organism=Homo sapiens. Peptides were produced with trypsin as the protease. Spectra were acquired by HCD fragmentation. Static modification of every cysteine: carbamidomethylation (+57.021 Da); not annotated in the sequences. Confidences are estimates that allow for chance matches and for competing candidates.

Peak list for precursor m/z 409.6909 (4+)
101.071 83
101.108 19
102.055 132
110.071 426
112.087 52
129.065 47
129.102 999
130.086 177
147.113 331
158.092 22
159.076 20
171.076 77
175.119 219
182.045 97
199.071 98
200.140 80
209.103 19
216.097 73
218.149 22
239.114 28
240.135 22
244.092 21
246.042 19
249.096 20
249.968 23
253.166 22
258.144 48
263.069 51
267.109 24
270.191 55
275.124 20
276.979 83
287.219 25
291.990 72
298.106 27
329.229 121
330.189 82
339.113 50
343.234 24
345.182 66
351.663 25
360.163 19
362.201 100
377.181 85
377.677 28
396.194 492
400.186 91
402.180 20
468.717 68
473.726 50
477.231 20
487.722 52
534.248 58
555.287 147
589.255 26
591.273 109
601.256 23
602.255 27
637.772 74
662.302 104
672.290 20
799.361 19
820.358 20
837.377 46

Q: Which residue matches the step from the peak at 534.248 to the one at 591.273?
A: A gap of 57.025 fits glycine (G), residue mass 57.021.

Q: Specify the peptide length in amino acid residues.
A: Residue count: 15.

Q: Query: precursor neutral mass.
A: The value is 1634.734 Da, the product of (m/z − 1.00728) and 4.

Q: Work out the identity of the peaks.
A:
mz,ion
147.113,y1
362.201,y3
477.231,y4
239.114,y4^2
534.248,y5
591.273,y6
662.302,y7
799.361,y8
400.186,y8^2
468.717,y9^2
200.140,b2
837.377,b7
487.722,b8^2
637.772,b12^2
129.102,y1-H2O
130.086,y1-NH3
258.144,y2-NH3
345.182,y3-NH3
820.358,b7-NH3
672.290,b13-H2O^2
101.071,Q immonium
101.108,K immonium
102.055,E immonium
110.071,H immonium

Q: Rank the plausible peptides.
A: AKNEQEHHAGGDSQK, 99%